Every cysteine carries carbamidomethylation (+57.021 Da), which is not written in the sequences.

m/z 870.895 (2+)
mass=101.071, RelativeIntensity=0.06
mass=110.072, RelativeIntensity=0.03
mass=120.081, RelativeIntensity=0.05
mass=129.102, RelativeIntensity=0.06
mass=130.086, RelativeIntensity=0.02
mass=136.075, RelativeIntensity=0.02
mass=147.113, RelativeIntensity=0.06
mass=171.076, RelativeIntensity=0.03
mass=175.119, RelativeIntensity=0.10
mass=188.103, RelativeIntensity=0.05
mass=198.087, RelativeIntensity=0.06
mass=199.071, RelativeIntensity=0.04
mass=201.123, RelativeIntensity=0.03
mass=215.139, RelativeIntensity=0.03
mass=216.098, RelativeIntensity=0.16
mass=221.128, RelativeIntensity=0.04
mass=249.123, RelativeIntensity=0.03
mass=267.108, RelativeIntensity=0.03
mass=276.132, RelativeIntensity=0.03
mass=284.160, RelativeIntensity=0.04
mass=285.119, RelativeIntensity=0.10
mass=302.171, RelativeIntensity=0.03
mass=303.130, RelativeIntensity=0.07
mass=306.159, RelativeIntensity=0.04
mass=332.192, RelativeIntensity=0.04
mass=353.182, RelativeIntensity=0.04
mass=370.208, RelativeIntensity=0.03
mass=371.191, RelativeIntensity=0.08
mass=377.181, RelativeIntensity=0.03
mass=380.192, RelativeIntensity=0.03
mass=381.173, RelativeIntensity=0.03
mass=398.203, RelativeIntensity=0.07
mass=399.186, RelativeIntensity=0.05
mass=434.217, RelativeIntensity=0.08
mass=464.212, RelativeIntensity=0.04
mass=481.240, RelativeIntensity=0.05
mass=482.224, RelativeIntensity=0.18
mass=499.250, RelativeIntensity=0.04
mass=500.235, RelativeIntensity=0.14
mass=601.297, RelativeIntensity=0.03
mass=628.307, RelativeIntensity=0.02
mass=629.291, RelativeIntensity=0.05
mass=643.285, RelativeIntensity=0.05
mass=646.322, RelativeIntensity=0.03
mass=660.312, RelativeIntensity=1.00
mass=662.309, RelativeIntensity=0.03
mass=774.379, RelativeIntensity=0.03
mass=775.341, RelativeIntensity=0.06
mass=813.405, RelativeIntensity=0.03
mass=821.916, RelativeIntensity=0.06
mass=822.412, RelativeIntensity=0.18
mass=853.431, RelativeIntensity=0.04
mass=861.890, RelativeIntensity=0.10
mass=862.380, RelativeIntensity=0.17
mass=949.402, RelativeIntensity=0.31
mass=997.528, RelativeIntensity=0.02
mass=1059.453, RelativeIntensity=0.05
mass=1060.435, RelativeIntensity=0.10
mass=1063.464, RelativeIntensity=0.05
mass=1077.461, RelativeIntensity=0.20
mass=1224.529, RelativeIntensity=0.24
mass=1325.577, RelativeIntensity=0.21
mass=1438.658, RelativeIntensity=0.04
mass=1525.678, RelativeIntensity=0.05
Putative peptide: QSSLTFQSSDPEQMR [0.99]
Modifications: none | Elemental formula: C71H113N21O28S | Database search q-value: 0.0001 | Protein match: Cordon-bleu protein-like 1 (COBLL1, Q53SF7) | Organism: Homo sapiens | Precursor neutral mass: 1739.775 Da
Assigned peaks:
660.312  y(5)+
949.402  y(8)+
1224.529  y(10)+
1325.577  y(11)+
1077.461  y(9)+
216.098  b(2)+
500.235  b(5)-NH3+
285.119  b(3)-H2O+
861.890  prec-H2O++
1060.435  y(9)-NH3+
175.119  y(1)+
434.217  y(3)+
303.130  b(3)+
398.203  b(4)-H2O+
101.071  a(1)+
198.087  b(2)-H2O+
775.341  y(6)+
120.081  imm(F)
188.103  a(2)+
1059.453  y(9)-H2O+
1063.464  b(10)-H2O+
643.285  y(5)-NH3+
399.186  b(4)-NH3+
306.159  y(2)+
464.212  internal TFQS
499.250  b(5)-H2O+
199.071  b(2)-NH3+
284.160  internal SLT-H2O
221.128  internal TF-CO
1438.658  y(12)+
646.322  b(6)-H2O+
276.132  internal FQ
201.123  internal SL
377.181  internal TFQ
215.139  internal LT
249.123  internal TF
774.379  b(7)-H2O+
302.171  internal SLT

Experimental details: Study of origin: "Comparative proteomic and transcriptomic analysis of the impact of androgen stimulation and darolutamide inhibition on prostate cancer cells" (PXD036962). Sample organism: Homo sapiens. Conditions of this sample: strain: VCaP; material: prostate cancer cell line. Protein digestion was performed with trypsin. Instrument and fragmentation method: Q Exactive Plus, HCD.